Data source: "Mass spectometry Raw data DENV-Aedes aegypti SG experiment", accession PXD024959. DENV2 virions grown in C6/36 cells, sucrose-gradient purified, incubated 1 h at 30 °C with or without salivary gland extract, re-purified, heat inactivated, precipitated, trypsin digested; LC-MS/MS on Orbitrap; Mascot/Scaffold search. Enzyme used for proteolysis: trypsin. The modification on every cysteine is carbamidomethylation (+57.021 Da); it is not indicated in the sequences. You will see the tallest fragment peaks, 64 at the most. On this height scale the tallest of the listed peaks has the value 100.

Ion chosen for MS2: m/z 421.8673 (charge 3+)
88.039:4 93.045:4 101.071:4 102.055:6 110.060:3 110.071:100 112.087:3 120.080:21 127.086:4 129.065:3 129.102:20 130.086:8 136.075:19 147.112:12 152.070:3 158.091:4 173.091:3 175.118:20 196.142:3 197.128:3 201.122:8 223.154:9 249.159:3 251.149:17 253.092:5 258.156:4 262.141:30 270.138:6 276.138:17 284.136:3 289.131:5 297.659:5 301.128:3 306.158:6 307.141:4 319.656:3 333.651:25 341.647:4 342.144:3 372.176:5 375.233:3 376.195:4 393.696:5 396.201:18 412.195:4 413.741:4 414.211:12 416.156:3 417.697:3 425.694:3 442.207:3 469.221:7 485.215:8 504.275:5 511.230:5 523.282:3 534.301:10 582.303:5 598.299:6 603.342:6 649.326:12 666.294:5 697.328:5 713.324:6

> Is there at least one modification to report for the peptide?
Yes, the peptide bears oxidation on M8.

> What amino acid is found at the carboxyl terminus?
R = arginine.

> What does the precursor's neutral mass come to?
1262.580 Da, obtained as 3 × (m/z − 1.00728).

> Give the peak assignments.
| m/z | ion |
|---|---|
| 175.12 | y1 +R |
| 485.22 | y3 +YM[+15.9949] |
| 598.30 | y4 +L |
| 713.32 | y5 +D |
| 425.69 | y6++ +H |
| 251.15 | b2 +HL |
| 414.21 | b3 +Y |
| 276.14 | b4++ +H |
| 666.29 | b5 +D |
| 333.65 | b5++ |
| 158.09 | y1-NH3 |
| 258.16 | y2-CH4SO |
| 534.30 | y4-CH4SO |
| 649.33 | y5-CH4SO |
| 393.70 | y6-CH4SO++ |
| 396.20 | b3-H2O |
| 223.15 | a2 |
| 253.09 | int HD |
| 301.13 | int YH |
| 416.16 | int YHD |
| 88.04 | imm(D) |
| 110.07 | imm(H) |
| 112.09 | imm(R-NH3) |
| 136.08 | imm(Y) |

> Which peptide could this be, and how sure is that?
{"HLYHDLYM[+15.9949]R": "90%"}

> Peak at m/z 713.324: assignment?
You are looking at y5 at m/z 713.324, which corresponds to the last 5 residues (DLYMR), charge 1+.

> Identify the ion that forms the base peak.
The ion observed at m/z 110.071 is imm(H). It represents the immonium ion of histidine.

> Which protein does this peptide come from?
Ribosomal protein L19 (5576744, Q1HR74, Aedes aegypti), residues 118 to 126 (shared; other genes: 1).

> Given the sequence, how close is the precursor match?
The calculated m/z is 421.8695, so the error is -5.2 ppm.